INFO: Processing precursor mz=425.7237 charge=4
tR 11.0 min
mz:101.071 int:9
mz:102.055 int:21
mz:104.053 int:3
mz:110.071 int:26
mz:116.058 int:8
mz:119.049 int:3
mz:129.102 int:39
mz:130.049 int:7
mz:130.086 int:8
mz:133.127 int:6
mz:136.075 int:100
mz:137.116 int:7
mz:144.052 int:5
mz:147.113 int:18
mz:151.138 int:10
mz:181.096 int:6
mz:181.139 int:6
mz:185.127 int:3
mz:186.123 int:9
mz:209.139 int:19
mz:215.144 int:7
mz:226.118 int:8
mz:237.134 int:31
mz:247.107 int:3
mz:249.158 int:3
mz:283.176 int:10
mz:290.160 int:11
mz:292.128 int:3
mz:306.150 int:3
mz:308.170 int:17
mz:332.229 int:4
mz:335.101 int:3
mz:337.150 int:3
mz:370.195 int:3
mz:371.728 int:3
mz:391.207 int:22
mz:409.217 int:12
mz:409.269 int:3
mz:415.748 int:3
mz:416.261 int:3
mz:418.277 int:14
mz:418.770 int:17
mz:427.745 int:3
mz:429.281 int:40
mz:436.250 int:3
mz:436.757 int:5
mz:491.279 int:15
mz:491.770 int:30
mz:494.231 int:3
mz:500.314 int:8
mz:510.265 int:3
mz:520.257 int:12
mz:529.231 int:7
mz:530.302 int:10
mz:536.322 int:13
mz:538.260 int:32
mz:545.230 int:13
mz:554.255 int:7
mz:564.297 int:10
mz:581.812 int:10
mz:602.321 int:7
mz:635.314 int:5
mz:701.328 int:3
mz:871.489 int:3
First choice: HVATEYQENKAPGKK
Confidence in the match: 99%
PTMs: none
Elemental formula: C74H118N22O24
Mass error: -1.9 ppm
Protein match: Chromosome-associated kinesin KIF4A (KIF4A, O95239)
Position in protein: 1195-1209
Measured neutral mass: 1698.866 Da
Residues whose order the peaks leave open: H1-V2, N9-K10, G13-K14
Peak assignments: 147.113 = y_1 +K, 332.229 = y_3 +GK, 429.281 = y_4 +P, 215.144 = y_4++, 500.314 = y_5 +A, 371.728 = y_7++ +NK, 871.489 = y_8 +E, 436.250 = y_8++, 581.812 = y_10++ +YQ, 237.134 = b_2 +HV, 308.170 = b_3 +A, 409.217 = b_4 +T, 538.260 = b_5 +E, 701.328 = b_6 +Y, 129.102 = y_1-H2O, 130.086 = y_1-NH3, 427.745 = y_8-NH3++, 491.279 = y_9-H2O++, 491.770 = y_9-NH3++, 290.160 = b_3-H2O, 391.207 = b_4-H2O, 520.257 = b_5-H2O, 209.139 = a_2, 510.265 = a_5, 186.123 = int. GK, 226.118 = int. APG, 283.176 = int. PGK, 292.128 = int. YQ, 101.071 = imm(Q), 102.055 = imm(E), 110.071 = imm(H), 136.075 = imm(Y)

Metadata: The sample analysed here came from Homo sapiens. The peptides come from proteins digested with trypsin. Fragmentation method: HCD.